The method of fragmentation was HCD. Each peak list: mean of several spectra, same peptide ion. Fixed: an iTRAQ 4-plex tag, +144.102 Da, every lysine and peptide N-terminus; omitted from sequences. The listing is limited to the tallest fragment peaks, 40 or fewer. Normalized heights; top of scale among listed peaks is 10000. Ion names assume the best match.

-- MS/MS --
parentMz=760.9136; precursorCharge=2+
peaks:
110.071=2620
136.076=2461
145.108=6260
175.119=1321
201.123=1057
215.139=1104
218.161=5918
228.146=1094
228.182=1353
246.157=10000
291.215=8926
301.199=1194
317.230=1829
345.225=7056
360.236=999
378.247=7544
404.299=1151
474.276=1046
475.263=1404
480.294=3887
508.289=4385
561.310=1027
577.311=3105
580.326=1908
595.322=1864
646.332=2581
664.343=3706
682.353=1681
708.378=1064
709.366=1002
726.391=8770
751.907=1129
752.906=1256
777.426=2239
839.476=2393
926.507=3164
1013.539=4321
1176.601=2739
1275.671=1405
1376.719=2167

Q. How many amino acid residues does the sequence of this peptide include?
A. 11 residues.

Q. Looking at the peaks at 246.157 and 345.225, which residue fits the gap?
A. With a residue mass of 99.068, valine (V) matches the gap of 99.068.

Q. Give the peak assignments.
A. 136.08 immonium Y, 145.11 tag ion, 201.12 SI internal, 218.16 a1, 246.16 b1, 291.22 y1, 317.23 a2, 345.23 b2, 360.24 y2-H2O, 378.25 y2, 474.28 y3-H2O, 475.26 y3-NH3, 480.29 a3, 508.29 b3, 561.31 y4-H2O, 577.31 b4-H2O, 595.32 b4, 664.34 b5-H2O, 682.35 b5, 708.38 y5-H2O, 709.37 y5-NH3, 726.39 y5, 751.91 prec-H2O++, 777.43 b6-H2O, 839.48 y6, 926.51 y7, 1013.54 y8, 1176.60 y9, 1275.67 y10

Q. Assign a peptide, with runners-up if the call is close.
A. TVYSSIFSNSK [secure, 99%]

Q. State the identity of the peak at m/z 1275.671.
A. The identity of the m/z 1275.671 peak is y10: the last 10 residues (VYSSIFSNSK), charge 1+.

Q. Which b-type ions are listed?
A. b1, b2, b3, b4 and b5.

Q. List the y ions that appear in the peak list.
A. y1, y2, y5, y6, y7, y8, y9 and y10.